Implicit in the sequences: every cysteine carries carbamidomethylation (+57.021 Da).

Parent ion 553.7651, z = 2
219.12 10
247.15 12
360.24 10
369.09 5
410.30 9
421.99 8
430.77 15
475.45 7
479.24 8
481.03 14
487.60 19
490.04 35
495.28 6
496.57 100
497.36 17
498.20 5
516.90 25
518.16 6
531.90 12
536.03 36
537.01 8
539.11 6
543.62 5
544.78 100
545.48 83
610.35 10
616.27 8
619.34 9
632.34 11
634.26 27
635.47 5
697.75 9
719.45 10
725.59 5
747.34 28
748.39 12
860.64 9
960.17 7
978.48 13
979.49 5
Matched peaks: nothing assigned
Putative peptide: no reliable match

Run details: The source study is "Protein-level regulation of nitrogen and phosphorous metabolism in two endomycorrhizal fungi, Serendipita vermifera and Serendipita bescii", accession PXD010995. The sample material stems from Serendipita vermifera MAFF 305830. Recorded for this sample: method: 2D LC-MS/MS, LTQ Orbitrap. Protein cleavage by trypsin. MS2 resolution: low (0.5 m/z tolerance).